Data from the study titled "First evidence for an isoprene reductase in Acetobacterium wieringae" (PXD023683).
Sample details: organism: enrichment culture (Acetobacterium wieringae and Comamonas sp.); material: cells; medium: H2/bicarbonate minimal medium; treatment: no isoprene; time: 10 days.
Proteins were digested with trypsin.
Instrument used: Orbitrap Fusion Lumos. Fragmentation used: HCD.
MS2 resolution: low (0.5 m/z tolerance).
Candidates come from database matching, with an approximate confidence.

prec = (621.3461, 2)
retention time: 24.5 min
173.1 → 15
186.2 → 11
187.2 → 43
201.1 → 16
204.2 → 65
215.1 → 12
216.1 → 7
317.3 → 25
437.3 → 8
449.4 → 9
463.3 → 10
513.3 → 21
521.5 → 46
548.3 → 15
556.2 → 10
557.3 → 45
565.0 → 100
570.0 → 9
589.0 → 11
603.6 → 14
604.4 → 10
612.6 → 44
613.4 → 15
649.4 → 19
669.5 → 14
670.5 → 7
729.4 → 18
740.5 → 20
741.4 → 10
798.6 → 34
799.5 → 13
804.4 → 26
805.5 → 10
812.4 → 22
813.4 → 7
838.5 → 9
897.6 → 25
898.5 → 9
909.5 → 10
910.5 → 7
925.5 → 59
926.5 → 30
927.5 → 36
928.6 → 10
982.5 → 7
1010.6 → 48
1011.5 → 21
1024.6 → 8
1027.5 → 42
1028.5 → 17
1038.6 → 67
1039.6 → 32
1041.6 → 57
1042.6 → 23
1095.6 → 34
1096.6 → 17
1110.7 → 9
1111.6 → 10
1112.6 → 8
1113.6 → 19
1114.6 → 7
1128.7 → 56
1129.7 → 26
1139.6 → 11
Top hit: LSNEERPVIGK
Assignment confidence: very strong
Mods: none
Chemical formula: C53H92N16O18
Precursor error: +0.1 ppm
Matched intensity: 69%
Cleavages seen: 9 of 10
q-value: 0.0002
Precursor neutral mass: 1240.678 Da
Peaks accounted for: 173.1 a2+, 186.2 y2-H2O+, 187.2 y2-NH3+, 201.1 b2+, 204.2 y2+, 317.3 y3+, 463.3 b8++, 513.3 y5+, 521.5 y9++, 548.3 b10++, 565.0 y10++, 612.6 p-H2O++, 669.5 y6+, 670.5 y6+ 13C, 729.4 b6+, 798.6 y7+, 799.5 y7+ 13C, 897.6 a8+, 909.5 y8-H2O+, 925.5 b8+, 926.5 b8+ 13C, 927.5 y8+, 928.6 y8+ 13C, 1024.6 y9-NH3+, 1038.6 b9+, 1039.6 b9+ 13C, 1041.6 y9+, 1042.6 y9+ 13C, 1095.6 b10+, 1096.6 b10+ 13C, 1110.7 y10-H2O+, 1111.6 y10-NH3+, 1112.6 y10-NH3+ 13C, 1128.7 y10+, 1129.7 y10+ 13C